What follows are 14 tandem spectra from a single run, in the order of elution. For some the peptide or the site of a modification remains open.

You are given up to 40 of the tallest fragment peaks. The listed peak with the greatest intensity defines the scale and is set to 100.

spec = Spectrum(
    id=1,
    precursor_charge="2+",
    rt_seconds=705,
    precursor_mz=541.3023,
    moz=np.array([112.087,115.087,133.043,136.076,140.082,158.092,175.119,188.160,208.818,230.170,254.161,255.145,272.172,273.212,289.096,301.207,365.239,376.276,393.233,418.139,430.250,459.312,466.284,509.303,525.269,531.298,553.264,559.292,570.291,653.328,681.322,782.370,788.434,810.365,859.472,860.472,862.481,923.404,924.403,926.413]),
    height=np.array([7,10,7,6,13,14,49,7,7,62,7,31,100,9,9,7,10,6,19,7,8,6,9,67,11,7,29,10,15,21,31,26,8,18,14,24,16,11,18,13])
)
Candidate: unassigned
Observed mass: 1080.590 Da

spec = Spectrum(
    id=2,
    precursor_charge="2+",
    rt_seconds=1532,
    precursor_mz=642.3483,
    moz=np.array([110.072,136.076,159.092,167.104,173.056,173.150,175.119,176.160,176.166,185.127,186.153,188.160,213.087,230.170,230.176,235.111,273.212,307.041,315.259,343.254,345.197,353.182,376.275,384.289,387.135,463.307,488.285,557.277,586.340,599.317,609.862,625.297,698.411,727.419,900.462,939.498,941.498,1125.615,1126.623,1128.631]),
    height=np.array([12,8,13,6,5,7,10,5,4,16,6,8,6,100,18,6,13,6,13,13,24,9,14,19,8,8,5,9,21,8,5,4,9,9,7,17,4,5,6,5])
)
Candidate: (tmt)-DPDTYSK(tmt)
Estimated confidence: low
Lower-ranked matches: none
Observed mass: 1282.682 Da
Explained peaks:
376.275 y1
463.307 y2
727.419 y4
939.498 y6
345.197 b1
557.277 b3
136.076 imm(Y)
230.170 tag ion

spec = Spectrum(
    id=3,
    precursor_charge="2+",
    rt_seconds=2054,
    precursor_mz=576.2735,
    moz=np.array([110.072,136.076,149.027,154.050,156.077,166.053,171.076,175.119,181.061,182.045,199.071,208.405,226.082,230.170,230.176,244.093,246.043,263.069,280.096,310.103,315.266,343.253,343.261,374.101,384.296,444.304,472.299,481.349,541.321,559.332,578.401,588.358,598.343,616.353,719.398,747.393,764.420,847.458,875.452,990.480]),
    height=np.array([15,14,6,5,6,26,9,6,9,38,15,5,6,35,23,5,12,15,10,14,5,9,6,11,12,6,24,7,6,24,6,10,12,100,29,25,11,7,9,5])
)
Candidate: no confident match
Observed mass: 1150.532 Da

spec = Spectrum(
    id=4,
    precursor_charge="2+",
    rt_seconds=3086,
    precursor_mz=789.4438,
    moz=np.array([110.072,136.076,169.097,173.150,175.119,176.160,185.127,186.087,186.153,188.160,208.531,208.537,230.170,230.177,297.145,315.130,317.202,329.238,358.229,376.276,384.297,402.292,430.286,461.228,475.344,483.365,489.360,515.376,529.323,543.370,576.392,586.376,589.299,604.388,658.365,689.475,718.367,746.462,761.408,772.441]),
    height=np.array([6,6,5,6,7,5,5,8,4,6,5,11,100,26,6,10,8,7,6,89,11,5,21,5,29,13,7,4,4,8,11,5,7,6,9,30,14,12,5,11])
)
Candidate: no peptide assigned
Observed mass: 1576.873 Da

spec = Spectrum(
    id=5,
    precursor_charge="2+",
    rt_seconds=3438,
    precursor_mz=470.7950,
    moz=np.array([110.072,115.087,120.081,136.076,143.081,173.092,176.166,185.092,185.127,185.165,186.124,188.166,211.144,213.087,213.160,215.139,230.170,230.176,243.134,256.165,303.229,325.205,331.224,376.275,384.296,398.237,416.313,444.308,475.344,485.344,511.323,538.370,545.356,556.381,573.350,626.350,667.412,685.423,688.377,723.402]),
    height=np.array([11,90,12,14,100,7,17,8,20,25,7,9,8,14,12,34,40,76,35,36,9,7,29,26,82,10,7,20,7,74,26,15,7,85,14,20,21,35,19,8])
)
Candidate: no reliable match
Observed mass: 939.575 Da

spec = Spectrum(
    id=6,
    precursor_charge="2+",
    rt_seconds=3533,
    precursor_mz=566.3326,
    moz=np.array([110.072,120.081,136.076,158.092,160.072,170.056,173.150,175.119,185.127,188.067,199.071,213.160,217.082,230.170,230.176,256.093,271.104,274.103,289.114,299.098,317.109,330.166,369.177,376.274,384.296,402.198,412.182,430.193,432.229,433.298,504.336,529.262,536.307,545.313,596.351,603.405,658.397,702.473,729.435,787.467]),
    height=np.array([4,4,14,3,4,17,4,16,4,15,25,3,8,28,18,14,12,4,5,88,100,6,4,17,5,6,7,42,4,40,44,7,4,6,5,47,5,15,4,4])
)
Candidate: (tmt)-DSLIAIDR
Estimated confidence: high
Lower-ranked matches: none
Molecular formula: C46[13C]4H87N12[15N]O16
Species: Homo sapiens
Observed mass: 1130.651 Da
Residues whose order the peaks leave open: I6-D7
Explained peaks:
175.119 y1
787.467 y7
432.229 b2
545.313 b3
658.397 b4
729.435 b5
158.092 y1-NH3
230.170 tag ion

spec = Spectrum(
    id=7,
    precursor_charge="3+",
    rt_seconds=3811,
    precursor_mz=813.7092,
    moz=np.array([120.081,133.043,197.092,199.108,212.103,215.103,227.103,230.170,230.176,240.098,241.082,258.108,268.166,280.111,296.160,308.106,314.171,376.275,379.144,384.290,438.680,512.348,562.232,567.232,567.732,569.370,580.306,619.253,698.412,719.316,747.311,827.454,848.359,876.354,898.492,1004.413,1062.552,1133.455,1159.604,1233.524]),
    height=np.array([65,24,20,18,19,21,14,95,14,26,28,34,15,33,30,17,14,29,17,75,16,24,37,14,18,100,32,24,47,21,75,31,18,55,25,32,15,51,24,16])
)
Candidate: unknown
Observed mass: 2438.106 Da

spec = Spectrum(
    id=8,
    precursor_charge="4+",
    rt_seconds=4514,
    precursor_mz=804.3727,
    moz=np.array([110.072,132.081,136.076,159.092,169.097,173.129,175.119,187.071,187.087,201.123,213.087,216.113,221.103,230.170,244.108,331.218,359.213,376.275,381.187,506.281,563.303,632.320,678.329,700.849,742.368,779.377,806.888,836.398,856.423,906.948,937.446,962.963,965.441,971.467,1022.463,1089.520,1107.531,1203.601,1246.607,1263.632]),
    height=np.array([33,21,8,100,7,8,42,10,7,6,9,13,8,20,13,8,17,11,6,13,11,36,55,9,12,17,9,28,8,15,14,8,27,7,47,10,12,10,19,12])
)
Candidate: unknown
Observed mass: 3213.462 Da

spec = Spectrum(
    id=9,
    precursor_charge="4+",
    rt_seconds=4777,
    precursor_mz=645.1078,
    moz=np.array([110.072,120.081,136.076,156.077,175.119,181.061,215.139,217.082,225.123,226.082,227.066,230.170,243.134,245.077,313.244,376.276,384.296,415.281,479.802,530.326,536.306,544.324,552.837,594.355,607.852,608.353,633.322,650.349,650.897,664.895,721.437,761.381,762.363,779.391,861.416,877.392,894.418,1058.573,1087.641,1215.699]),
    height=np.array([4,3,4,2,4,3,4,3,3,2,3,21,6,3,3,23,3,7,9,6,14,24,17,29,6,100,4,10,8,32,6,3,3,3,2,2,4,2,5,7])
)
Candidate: unassigned
Observed mass: 2576.402 Da

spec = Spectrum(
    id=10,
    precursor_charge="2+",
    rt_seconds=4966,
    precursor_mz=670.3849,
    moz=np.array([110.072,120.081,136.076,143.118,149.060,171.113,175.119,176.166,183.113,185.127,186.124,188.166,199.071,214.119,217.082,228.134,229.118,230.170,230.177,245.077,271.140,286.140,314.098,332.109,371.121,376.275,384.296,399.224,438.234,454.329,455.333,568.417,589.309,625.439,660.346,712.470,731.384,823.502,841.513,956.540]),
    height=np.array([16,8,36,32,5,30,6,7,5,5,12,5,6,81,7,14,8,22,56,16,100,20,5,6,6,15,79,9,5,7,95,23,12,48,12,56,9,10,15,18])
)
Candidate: unassigned
Observed mass: 1338.755 Da

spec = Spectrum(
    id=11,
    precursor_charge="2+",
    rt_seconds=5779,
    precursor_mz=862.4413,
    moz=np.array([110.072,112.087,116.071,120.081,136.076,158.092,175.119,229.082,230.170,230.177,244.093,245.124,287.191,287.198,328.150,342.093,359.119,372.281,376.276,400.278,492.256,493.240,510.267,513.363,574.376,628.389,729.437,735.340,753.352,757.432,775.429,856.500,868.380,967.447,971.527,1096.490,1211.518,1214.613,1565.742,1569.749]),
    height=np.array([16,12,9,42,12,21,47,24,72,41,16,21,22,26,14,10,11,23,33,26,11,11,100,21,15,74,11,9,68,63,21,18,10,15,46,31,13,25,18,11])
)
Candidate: (tmt)-LGLDQTTLSDEM(ox)R
Estimated confidence: moderate
Lower-ranked matches: none
Observed mass: 1722.868 Da
Explained peaks:
175.119 y1
1096.490 y9
1211.518 y10
400.278 b2
513.363 b3
628.389 b4
158.092 y1-NH3
372.281 a2
112.087 imm(R-NH3)
230.170 tag ion

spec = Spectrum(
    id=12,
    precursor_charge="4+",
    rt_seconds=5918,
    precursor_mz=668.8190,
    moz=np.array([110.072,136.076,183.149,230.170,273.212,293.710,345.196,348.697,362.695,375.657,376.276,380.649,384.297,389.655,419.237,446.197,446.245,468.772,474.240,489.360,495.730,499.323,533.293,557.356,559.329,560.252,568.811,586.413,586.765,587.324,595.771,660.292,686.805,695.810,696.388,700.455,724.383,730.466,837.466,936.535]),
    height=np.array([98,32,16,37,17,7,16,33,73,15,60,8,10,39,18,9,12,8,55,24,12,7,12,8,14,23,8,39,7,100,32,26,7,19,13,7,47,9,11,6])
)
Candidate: unidentified
Observed mass: 2671.247 Da

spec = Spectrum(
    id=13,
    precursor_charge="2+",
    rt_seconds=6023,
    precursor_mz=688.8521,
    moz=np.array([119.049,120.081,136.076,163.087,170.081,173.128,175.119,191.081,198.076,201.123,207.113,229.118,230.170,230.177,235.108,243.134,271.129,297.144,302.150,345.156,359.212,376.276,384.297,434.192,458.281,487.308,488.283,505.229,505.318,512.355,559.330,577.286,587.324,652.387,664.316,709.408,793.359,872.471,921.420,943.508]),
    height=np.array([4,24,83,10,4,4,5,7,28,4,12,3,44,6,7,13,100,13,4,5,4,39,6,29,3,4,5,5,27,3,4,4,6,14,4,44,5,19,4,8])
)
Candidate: no confident match
Observed mass: 1375.690 Da

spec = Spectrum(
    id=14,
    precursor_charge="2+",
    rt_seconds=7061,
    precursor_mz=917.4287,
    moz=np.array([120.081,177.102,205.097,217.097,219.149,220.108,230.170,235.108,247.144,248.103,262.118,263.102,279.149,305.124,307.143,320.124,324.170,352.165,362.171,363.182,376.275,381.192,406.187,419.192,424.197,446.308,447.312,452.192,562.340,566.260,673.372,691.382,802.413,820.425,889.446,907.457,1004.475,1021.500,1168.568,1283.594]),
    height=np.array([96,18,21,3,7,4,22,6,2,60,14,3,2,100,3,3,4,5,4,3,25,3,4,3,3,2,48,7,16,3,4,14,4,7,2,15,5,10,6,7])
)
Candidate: no confident match
Observed mass: 1832.843 Da

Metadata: Organism of origin: Homo sapiens. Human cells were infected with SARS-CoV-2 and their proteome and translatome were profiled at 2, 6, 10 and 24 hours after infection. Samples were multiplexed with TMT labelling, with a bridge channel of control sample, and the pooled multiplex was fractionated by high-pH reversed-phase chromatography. Experimental condition: run type: fraction series; material: cells; fraction: 2. Cleaved with trypsin. Instrument used: Q Exactive HF. Fragmentation used: HCD.